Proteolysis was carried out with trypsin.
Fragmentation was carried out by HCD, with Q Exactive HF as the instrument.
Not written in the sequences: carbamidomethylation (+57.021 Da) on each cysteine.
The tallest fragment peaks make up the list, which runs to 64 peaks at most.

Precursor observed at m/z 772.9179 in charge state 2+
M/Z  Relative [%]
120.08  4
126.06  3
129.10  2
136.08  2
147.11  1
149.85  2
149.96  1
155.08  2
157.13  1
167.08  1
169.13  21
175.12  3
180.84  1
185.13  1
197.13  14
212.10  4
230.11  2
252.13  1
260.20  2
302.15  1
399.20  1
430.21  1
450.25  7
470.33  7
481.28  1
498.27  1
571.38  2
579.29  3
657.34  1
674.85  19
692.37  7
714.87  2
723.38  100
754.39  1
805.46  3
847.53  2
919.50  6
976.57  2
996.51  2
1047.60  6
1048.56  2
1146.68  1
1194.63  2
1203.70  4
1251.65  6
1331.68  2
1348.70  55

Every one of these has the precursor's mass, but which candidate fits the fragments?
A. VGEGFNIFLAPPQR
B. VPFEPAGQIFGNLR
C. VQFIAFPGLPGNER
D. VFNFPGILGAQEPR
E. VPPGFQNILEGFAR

E.

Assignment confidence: 0.99
Labelled peaks: 120.08 (imm(F)) | 155.08 (internal-PG) | 169.13 (a2) | 175.12 (y1) | 197.13 (b2) | 252.13 (internal-PPG) | 302.15 (internal-PGF) | 399.20 (internal-PPGF) | 430.21 (internal-PGFQ) | 450.25 (y4) | 498.27 (b5) | 579.29 (y5) | 657.34 (internal-PGFQNI) | 674.85 (y12 2+) | 692.37 (y6) | 714.87 (y13-NH3 2+) | 723.38 (y13 2+) | 805.46 (y7) | 919.50 (y8) | 1194.63 (y10) | 1251.65 (y11) | 1331.68 (y12-NH3) | 1348.70 (y12)